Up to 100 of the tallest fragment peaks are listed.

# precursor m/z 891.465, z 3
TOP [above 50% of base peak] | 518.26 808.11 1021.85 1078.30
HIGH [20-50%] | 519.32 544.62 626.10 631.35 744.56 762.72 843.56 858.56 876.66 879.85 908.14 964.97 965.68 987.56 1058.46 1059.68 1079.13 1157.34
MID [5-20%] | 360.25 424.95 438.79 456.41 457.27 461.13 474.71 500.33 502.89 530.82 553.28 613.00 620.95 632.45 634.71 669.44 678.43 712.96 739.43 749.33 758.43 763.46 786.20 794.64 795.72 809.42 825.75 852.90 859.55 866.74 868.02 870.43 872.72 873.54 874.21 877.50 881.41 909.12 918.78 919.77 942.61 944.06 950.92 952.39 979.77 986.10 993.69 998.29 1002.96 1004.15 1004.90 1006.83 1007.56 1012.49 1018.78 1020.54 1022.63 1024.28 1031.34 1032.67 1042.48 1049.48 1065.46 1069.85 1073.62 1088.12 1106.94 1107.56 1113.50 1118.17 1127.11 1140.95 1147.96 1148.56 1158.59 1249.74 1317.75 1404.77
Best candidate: (+229.16)-ILPWHAGTYSC(+57.02)VAENILGTGQR
Conf.: secure, 99%
PTMs: a TMT 6/10/11-plex tag on the N-terminus and carbamidomethylation on C11
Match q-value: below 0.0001
Protein match: B-cell receptor CD22 (CD22, P20273)
Species: Homo sapiens
Matched peaks:
360.25,y3
461.13,y4
518.26,y5
631.35,y6
744.56,y7
987.56,y9
1058.46,y10
1317.75,y12
1404.77,y13
456.41,b2
739.43,b4
876.66,b5
438.79,b5++
502.89,b7++
678.43,b10++
758.43,b11++
808.11,b12++
843.56,b13++
908.14,b14++
964.97,b15++
1021.85,b16++
1078.30,b17++
1106.94,b18++
1157.34,b19++
1249.74,b21++
500.33,y5-H2O
553.28,b3 or b8++
858.56,y8 or b5-H2O
519.32,y5 M+1
632.45,y6 M+1
877.50,b5 M+1

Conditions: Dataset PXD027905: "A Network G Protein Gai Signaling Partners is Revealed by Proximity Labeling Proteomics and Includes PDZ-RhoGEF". This one is from Homo sapiens. The protease used was trypsin. Instrument = Orbitrap Fusion; fragmentation = CID. Fragment masses are of low resolution, good to about 0.5 m/z.